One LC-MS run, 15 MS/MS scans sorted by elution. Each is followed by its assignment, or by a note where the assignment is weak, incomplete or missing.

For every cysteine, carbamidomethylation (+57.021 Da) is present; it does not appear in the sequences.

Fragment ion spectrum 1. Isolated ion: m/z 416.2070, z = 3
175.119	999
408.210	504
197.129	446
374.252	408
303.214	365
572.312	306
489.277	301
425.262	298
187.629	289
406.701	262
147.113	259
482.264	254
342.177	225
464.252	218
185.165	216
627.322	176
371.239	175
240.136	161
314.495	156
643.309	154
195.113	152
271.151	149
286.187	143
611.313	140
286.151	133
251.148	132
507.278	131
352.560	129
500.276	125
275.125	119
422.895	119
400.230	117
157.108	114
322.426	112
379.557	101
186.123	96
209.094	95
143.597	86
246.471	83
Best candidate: (pyro)-QIKEEM(ox)DAKR
Estimated confidence: likely
Other contenders: n/a
Fragment assignments: y2-NH3++ = 143.597 | y1-H2O+ = 157.108 | y1+ = 175.119 | y3++ = 187.629 | a2+ = 197.129 | y2-NH3+ = 286.187 | y2+ = 303.214 | y3+ = 374.252 | b4-H2O+ = 464.252 | b4+ = 482.264 | y4+ = 489.277 | y5-CH4SO+ = 572.312

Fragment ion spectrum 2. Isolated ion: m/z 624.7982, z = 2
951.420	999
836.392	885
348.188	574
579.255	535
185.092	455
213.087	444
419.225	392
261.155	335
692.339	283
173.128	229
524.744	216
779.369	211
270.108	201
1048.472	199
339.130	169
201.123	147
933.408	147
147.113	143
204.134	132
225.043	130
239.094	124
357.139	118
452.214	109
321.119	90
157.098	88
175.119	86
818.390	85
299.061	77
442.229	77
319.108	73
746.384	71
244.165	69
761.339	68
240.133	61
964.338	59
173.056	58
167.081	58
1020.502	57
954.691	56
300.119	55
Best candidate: not identified

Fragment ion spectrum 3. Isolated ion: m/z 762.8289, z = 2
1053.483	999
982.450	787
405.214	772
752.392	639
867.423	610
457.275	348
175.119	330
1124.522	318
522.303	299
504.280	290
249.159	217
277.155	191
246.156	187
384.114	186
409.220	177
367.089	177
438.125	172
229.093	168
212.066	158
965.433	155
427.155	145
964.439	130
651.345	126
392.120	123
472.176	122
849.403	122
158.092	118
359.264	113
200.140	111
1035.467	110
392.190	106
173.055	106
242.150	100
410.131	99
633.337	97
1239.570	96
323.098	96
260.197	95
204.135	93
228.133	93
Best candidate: no peptide assigned

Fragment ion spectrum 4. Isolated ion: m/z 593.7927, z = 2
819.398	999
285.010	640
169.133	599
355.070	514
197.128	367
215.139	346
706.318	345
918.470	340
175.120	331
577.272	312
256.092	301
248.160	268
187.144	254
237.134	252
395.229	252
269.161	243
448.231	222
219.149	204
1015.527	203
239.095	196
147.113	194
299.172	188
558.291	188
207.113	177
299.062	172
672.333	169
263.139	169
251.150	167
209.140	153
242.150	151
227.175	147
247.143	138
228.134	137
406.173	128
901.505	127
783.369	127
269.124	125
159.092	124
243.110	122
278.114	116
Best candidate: GNPVLEESWR
Estimated confidence: probable
Other contenders: n/a
Backbone bonds with an ion: 7 of 9
Residues the ladder does not order: G1-N2, S8-W9
Fragment assignments: immonium W = 159.092 | y1+ = 175.120 | b3+ = 269.124 | y3+ = 448.231 | y4+ = 577.272 | y5+ = 706.318 | y6+ = 819.398 | y7+ = 918.470 | y8+ = 1015.527

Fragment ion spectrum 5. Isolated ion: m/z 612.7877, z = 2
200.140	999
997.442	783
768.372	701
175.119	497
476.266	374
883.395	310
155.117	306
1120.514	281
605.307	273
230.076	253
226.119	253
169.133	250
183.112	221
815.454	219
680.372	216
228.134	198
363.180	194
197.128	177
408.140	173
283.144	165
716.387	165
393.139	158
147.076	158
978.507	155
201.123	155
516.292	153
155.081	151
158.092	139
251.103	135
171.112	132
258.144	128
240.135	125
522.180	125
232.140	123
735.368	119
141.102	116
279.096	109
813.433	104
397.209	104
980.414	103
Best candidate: unassigned

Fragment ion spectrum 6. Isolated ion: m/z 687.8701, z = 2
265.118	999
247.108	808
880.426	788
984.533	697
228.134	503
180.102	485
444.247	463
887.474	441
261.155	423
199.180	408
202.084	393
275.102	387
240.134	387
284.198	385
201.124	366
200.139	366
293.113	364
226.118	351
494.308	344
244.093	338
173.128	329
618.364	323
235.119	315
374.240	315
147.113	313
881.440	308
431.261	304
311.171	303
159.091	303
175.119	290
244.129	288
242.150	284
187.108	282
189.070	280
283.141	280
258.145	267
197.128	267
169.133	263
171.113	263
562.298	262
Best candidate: VSLNSNAALMNIK
Estimated confidence: possible
Other contenders: n/a
Fragment assignments: y1+ = 147.113 | b2+ = 187.108 | y3+ = 374.240 | y5+ = 618.364

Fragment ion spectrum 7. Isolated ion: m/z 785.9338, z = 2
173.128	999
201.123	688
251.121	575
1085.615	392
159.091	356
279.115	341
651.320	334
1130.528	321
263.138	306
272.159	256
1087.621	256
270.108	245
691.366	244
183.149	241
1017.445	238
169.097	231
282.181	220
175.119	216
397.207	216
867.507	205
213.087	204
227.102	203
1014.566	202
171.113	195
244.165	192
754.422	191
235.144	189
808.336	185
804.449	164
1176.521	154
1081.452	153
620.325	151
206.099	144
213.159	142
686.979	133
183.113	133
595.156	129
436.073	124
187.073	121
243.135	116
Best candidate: TVAVDPALIASSVAEK
Estimated confidence: likely
Other contenders: n/a
Fragment assignments: a2+ = 173.128 | b2-H2O+ = 183.113 | b2+ = 201.123 | a3+ = 244.165 | b3+ = 272.159 | int(PAL) = 282.181 | int(DPAL) = 397.207 | y6+ = 620.325 | y7+ = 691.366 | y8+ = 804.449 | y11+ = 1085.615

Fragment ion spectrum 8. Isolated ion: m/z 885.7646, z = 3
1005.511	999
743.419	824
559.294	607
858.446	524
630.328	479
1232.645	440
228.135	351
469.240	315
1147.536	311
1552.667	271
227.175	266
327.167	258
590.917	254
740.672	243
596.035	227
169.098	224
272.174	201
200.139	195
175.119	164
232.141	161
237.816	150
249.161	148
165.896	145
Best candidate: not identified

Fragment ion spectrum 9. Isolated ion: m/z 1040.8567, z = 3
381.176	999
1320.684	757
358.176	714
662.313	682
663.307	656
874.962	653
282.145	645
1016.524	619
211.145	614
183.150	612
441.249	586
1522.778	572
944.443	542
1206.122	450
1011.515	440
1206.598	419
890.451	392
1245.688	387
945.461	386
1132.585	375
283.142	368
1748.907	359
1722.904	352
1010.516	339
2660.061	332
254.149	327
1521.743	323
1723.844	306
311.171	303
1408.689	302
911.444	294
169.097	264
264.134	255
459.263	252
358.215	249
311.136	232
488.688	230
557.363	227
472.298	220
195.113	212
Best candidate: (pyro)-QFVAPPSPPADPANPPATHIEIEQTGTGGIK
Estimated confidence: possible
Other contenders: n/a
Fragment assignments: b3+ = 358.176 | y17++ = 874.962 | y9+ = 890.451 | y11+ = 1132.585 | y24++ = 1206.122 | y12+ = 1245.688 | y17+ = 1748.907

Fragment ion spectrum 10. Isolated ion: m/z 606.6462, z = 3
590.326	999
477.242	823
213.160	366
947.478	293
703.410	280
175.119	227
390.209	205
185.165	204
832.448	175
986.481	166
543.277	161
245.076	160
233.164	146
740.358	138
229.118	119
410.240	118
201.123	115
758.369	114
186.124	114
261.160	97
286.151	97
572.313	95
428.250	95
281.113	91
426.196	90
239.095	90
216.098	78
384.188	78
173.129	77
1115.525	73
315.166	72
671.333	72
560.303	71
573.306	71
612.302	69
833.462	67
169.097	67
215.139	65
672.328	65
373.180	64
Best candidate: unidentified

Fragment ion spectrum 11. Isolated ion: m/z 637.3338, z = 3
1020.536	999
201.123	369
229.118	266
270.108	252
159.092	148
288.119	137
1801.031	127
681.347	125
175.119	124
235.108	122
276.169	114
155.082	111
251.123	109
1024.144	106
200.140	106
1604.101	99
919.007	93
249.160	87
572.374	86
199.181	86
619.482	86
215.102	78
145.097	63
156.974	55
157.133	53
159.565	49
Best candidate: ATDLVDFKPLEEYLTR
Estimated confidence: probable
Other contenders: n/a
Backbone bonds with an ion: 5 of 15
Residues the ladder does not order: A1-D3, L4-K8, P9-E11, E12-L14
Fragment assignments: a2+ = 145.097 | b2-H2O+ = 155.082 | y1+ = 175.119 | int(DL-CO) = 201.123 | int(VD) = 215.102 | int(DL) = 229.118 | b3-H2O+ = 270.108 | y2+ = 276.169 | b3+ = 288.119 | y5+ = 681.347 | y8+ = 1020.536

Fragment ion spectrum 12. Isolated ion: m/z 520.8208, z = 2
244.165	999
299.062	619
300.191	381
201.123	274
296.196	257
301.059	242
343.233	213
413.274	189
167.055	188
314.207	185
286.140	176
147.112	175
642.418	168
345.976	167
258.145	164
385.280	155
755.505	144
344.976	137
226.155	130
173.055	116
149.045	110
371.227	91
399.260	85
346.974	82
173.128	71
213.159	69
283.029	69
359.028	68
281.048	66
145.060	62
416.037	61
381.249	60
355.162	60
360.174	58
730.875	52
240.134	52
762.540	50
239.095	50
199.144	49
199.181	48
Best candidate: SLRQRGVPK
Estimated confidence: possible
Other contenders: n/a
Fragment assignments: y1+ = 147.112 | a2+ = 173.128 | b2+ = 201.123 | y2-H2O+ = 226.155 | y2+ = 244.165 | y3+ = 343.233

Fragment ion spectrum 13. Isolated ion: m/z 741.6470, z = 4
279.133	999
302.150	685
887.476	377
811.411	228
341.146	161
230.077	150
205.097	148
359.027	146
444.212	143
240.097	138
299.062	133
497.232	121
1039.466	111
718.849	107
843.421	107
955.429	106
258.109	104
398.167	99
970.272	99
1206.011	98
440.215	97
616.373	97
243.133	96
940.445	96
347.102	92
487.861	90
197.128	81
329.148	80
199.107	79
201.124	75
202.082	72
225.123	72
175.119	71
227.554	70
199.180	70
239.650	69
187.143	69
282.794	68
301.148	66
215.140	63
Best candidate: no reliable match

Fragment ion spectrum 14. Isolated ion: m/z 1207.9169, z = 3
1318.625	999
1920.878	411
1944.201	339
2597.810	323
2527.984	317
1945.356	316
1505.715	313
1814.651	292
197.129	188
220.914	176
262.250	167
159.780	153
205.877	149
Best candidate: RIENDSTFDSLLNPVPGGLYDPALGSWGDSLCR
Estimated confidence: possible
Other contenders: n/a
Fragment assignments: int(PV) = 197.129 | y12+ = 1318.625 | b13+ = 1505.715 | y18+ = 1920.878

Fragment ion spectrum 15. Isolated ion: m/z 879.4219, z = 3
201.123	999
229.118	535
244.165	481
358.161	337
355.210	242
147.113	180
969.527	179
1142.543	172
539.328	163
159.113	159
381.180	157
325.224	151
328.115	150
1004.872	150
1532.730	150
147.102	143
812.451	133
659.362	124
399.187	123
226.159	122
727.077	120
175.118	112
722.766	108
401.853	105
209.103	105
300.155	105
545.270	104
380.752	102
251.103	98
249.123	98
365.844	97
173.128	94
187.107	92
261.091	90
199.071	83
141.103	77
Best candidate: unidentified

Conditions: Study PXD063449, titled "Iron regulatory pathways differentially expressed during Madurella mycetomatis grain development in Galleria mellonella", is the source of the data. The sample comes from Madurella mycetomatis. Sample details: strain: MM55; material: mycelia; treatment: iron limitation; time: 7 days; medium: iron-deplete yeast nitrogen base with glucose and glutamine, pH 6.5; extract: SDS lysate, FASP tryptic digest. Cleavage enzyme: trypsin. MS instrument: Q Exactive | fragmentation: HCD.